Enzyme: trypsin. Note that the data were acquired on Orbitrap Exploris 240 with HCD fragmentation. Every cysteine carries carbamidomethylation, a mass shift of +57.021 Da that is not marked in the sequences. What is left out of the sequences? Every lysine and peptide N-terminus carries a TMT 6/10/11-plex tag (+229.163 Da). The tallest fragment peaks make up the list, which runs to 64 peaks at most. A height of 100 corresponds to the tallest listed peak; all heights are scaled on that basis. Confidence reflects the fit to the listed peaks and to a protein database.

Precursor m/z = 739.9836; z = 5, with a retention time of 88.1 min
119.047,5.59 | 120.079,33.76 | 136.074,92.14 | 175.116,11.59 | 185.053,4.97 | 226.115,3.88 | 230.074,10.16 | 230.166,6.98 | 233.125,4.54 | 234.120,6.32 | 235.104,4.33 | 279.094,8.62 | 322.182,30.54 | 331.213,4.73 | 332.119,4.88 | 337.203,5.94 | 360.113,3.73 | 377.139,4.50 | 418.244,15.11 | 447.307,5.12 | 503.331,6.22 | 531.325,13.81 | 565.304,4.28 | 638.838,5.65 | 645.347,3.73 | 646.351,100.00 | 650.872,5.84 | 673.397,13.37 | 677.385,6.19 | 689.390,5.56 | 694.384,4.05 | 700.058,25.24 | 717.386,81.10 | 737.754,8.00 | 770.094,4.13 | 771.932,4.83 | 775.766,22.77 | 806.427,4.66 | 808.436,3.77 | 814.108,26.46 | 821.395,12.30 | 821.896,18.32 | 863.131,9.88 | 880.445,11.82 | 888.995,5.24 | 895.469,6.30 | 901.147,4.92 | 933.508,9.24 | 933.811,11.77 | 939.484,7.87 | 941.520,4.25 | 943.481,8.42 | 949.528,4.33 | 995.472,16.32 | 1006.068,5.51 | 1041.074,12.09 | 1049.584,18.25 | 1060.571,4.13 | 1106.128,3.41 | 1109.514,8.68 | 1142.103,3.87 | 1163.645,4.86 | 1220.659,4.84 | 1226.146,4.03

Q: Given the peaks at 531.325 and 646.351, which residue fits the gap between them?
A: Gap 115.026: aspartate (D), residue mass 115.027.

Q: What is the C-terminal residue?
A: Arginine, i.e. R.

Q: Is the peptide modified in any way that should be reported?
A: No, there is none to report.

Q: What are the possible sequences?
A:
1) TSIDAYDNFDNISLAQRLEKHELIEFR - confident, 99%

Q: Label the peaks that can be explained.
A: {"imm F": 120.079, "imm Y": 136.074, "y1": 175.116, "y3 2+": 226.115, "DN internal": 230.074, "cleaved tag": 230.166, "AY internal": 235.104, "YD internal": 279.094, "y2": 322.182, "b1": 331.213, "DNF internal": 377.139, "b2": 418.244, "a3": 503.331, "b3": 531.325, "b4": 646.351, "y8 2+": 650.872, "y5": 677.385, "a5": 689.390, "y15 3+": 700.058, "b5": 717.386, "y16 3+": 737.754, "y10 2+": 771.932, "y17 3+": 775.766, "y6": 806.427, "y18 3+": 814.108, "y19 3+": 863.131, "b6": 880.445, "y20 3+": 901.147, "y21 3+": 939.484, "y7": 943.481, "y13 2+": 949.528, "b7": 995.472, "y14 2+": 1006.068, "y15-NH3 2+": 1041.074, "y15 2+": 1049.584, "y16 2+": 1106.128, "b8": 1109.514, "y18 2+": 1220.659}

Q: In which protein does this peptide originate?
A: Clathrin heavy chain 1 (Cltc, Q68FD5), residues 1482 to 1508; it is shared, with other genes numbering 1.

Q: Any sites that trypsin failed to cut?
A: 2 skipped, after R17 and K20.

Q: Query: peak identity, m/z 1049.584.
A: The annotation at m/z 1049.584 is y15 2+, which stands for the last 15 residues (SLAQRLEKHELIEFR), charge 2+.